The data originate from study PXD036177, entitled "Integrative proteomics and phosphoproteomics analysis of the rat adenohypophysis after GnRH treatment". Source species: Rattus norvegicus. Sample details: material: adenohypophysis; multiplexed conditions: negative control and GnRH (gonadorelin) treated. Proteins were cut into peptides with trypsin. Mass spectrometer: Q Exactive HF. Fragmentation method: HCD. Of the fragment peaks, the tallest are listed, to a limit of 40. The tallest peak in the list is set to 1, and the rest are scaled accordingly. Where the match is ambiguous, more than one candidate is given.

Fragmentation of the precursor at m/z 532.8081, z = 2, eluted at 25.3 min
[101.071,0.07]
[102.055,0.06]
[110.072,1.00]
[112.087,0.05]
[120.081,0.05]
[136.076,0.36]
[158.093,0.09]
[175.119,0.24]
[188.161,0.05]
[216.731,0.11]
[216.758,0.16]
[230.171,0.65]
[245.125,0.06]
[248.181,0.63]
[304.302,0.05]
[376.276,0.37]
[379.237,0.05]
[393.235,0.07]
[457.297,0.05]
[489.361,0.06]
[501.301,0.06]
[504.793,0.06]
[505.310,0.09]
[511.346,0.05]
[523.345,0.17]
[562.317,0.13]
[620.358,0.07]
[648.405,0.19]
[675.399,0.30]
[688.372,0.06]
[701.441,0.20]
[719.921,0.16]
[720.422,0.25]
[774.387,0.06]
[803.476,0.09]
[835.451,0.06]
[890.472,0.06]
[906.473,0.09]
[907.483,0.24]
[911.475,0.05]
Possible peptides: {"(+229.16)-FQGLQSR": "confident, 99%"}
Modified residues: a TMT 6/10/11-plex tag on the N-terminus; Share of listed intensity explained: 26%; Backbone bonds with an ion: 4 of 6; Organism: Rattus norvegicus; Precursor neutral mass: 1063.602 Da; Residues the ladder does not order: Q2-G3, Q5-S6
Labelled peaks:
230.17	cleaved tag
675.40	b4
175.12	y1
562.32	b3
158.09	y1-NH3
101.07	Imm-Q
245.13	y2-NH3
688.37	y6
120.08	Imm-F
112.09	Imm-R-NH3